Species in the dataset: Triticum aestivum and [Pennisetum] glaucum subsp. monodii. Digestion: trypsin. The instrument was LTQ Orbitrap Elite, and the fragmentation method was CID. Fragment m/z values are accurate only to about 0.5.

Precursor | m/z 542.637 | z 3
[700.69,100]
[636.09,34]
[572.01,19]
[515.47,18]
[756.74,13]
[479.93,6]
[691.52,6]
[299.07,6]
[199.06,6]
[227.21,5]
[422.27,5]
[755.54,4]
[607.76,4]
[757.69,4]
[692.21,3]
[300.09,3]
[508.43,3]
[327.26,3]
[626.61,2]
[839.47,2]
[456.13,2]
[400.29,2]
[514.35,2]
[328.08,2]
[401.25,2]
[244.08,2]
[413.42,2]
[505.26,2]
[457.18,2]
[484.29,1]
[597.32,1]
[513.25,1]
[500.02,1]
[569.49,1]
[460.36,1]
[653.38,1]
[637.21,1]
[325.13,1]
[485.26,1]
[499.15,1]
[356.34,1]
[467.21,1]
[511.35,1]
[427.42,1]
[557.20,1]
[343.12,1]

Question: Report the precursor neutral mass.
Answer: It comes to 1624.889 Da, via (m/z − 1.00728) × 3.

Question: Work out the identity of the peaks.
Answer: 422.27 (y(8)++), 479.93 (y(9)++), 515.47 (y(10)++), 572.01 (y(11)++), 636.09 (y(13)++), 700.69 (y(14)++), 756.74 (y(15)++), 227.21 (b(2)+), 691.52 (y(14)-H2O++), 199.06 (a(2)+)

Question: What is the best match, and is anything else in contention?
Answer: LLEGALADAGGVRLDR
Estimated confidence: 99%